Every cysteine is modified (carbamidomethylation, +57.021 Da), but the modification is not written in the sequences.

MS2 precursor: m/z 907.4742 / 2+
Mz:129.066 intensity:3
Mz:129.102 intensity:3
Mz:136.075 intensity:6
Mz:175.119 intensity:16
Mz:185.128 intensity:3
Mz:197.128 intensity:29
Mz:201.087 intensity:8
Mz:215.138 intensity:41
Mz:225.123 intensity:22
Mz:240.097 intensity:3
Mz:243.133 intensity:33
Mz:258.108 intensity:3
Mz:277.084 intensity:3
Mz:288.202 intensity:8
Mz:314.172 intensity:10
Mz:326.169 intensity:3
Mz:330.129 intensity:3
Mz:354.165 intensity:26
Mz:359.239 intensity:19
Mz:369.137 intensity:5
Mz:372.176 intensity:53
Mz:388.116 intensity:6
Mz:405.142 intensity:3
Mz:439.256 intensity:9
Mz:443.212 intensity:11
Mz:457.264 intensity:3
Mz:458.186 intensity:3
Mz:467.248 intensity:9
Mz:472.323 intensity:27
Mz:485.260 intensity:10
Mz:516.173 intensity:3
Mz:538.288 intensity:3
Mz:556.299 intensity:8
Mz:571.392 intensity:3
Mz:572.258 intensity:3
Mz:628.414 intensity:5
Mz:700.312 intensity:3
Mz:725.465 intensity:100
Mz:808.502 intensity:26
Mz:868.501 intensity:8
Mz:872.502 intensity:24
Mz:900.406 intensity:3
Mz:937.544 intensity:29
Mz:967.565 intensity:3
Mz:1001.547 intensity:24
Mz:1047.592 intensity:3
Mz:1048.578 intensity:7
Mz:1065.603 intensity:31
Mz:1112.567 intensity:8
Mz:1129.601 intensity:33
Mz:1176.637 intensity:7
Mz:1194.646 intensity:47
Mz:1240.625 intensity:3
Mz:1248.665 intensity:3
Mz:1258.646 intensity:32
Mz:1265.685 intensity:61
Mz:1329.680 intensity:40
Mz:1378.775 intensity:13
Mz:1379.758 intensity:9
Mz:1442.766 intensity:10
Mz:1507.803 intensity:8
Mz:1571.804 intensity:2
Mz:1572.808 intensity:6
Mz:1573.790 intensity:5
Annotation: 175.119: y1 +R, 288.202: y2 +L, 359.239: y3 +A, 472.323: y4 +I, 571.392: y5 +V, 628.414: y6 +G, 725.465: y7 +P, 872.502: y8 +M[+15.9949], 1001.547: y9 +E, 1129.601: y10 +Q, 1258.646: y11 +E, 1329.680: y12 +A, 1442.766: y13 +I, 1571.804: y14 +E, 243.133: b2 +EI, 372.176: b3 +E, 485.260: b4 +I, 556.299: b5 +A, 808.502: y8-CH4SO, 937.544: y9-CH4SO, 1065.603: y10-CH4SO, 1112.567: y10-NH3, 1194.646: y11-CH4SO, 1240.625: y11-H2O, 1265.685: y12-CH4SO, 1378.775: y13-CH4SO, 1507.803: y14-CH4SO, 225.123: b2-H2O, 354.165: b3-H2O, 467.248: b4-H2O, 538.288: b5-H2O, 215.138: a2, 457.264: a4, 185.128: internal IA, 201.087: internal AE, 240.097: internal EQ-H2O, 258.108: internal EQ, 277.084: internal EM[+15.9949], 314.172: internal EIA, 405.142: internal QEM[+15.9949], 443.212: internal EIAE, 458.186: internal AEQE
Putative IDs:
- EIEIAEQEM[+15.9949]PGVIALR [0.99]
Cleavages seen: 14 of 15
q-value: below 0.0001
Protein match: Adenosylhomocysteinase (MEDL_33591, A0A8S3SIQ8)
Residues: 42-57
Organism: Mytilus edulis
Stretches of unproven order: E1-I2

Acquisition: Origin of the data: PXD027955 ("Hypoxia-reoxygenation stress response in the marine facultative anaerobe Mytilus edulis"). The sample comes from Mytilus edulis. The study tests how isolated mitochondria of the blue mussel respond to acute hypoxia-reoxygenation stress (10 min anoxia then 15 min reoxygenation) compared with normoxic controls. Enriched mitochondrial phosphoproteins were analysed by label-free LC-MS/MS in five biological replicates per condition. Sample details: material: digestive gland mitochondria; extract: phosphoprotein enrichment; treatment: hypoxia-reoxygenation (10 min anoxia, 15 min reoxygenation). The peptides come from proteins digested with trypsin. Acquisition was done on Q Exactive.